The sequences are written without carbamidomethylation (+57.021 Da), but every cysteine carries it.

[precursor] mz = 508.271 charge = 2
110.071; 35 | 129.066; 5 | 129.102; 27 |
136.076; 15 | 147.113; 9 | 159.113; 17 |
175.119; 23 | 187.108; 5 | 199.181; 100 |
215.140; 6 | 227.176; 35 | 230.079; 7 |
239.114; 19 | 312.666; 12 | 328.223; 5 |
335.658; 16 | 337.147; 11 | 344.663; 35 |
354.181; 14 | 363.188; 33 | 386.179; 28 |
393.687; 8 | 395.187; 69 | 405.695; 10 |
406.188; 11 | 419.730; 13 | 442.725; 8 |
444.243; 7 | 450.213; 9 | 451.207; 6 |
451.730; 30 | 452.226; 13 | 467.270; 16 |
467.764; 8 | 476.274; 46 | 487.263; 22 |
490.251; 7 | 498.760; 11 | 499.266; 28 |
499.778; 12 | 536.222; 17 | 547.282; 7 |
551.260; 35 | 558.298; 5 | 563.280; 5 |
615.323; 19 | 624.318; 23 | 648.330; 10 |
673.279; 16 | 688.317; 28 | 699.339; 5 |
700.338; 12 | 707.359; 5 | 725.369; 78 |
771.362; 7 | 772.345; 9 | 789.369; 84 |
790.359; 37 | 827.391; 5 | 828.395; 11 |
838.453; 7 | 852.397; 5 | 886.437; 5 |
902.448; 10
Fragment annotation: y1 at 175.119 | y3 at 450.213 | y4 at 551.260 | y5 at 688.317 | y5++ at 344.663 | y6 at 789.369 | y6++ at 395.187 | y7 at 902.448 | y7++ at 451.730 | b2 at 227.176 | b3 at 328.223 | y4-CH4SO at 487.263 | y5-CH4SO at 624.318 | y5-CH4SO++ at 312.666 | y5-H2O++ at 335.658 | y6-CH4SO at 725.369 | y6-H2O at 771.362 | y6-NH3 at 772.345 | y6-CH4SO++ at 363.188 | y6-H2O++ at 386.179 | y7-CH4SO at 838.453 | y7-CH4SO++ at 419.730 | y7-H2O++ at 442.725 | a2 at 199.181 | p-CH4SO++ at 476.274 | p-H2O++ at 499.266 | IT internal at 215.140 | TH internal at 239.114 | Imm-H at 110.071
Likeliest peptide: IITHTQM[+15.9949]R
Probability correct: 99%
Molecular formula: C42H74N14O13S
Bonds covered: 6 of 7
Measured neutral mass: 1014.527 Da

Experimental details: Origin (species): Scophthalmus maximus. The sample: material: liver lipid droplets; time: 48 hours post-injection; treatment: PBS injection (control). Protein digestion was performed with trypsin. Spectra from Q Exactive HF, fragmentation method HCD.